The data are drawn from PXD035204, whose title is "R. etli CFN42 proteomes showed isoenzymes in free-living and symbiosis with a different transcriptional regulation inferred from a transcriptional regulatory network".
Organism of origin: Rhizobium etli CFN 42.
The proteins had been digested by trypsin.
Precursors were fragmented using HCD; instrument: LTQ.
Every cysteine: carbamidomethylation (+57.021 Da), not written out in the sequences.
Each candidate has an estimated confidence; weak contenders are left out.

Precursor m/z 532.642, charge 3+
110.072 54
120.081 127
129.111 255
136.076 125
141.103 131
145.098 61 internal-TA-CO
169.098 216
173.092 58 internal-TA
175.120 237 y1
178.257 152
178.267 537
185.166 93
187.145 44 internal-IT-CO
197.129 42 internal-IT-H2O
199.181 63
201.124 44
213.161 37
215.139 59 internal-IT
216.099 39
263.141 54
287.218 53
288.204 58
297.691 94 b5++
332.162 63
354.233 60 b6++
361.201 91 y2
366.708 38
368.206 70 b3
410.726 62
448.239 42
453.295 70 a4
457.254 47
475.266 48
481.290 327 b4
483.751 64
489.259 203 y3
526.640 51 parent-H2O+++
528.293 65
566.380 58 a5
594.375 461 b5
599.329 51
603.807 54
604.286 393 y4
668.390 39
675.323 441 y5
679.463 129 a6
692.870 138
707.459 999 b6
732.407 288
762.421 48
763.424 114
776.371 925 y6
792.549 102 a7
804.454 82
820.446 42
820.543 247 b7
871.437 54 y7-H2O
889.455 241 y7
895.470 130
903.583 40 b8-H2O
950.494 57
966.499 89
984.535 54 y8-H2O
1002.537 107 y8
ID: RPNILLITADQWR
Certainty: 0.99
Close rivals: n/a
Monoisotopic mass: 1594.8944 Da
Share of listed intensity explained: 61%
Backbone bonds with an ion: 10 of 12
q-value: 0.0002
From protein: Probable sulfatase (Sulfuric ester hydrolase) protein (RHE_CH03986, Q2K356)
Residues: 17-29
Measured neutral mass: 1594.904 Da
Order taken from the database: R1-N3